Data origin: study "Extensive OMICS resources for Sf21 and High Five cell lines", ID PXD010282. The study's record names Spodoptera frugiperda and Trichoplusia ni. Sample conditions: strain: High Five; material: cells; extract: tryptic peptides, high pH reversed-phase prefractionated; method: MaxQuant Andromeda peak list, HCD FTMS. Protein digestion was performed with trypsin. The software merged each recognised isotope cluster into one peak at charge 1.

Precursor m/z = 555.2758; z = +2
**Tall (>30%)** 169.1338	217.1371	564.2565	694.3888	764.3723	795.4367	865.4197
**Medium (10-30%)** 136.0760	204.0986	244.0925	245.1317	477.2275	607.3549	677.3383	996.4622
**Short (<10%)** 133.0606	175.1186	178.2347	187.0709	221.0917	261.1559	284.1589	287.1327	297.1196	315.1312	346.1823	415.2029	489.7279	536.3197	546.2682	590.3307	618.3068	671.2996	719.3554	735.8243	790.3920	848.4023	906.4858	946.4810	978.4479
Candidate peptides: {"LMTSLSMGNR": 0.99}
Modifications: none
Molecular formula: C44H80N14O15S2
Precursor error: +0.1 ppm
Explained intensity: 52%
Measured neutral mass: 1108.537 Da
Peak identities: [(175.1186, "y1"), (217.1371, "a2"), (245.1317, "b2"), (346.1823, "b3"), (415.2029, "b4-H2O"), (477.2275, "y4"), (489.7279, "y9-H2O 2+"), (546.2682, "prec-H2O 2+"), (564.2565, "y5"), (677.3383, "y6"), (764.3723, "b7"), (848.4023, "y8-NH3"), (865.4197, "y8"), (978.4479, "y9-H2O"), (996.4622, "y9")]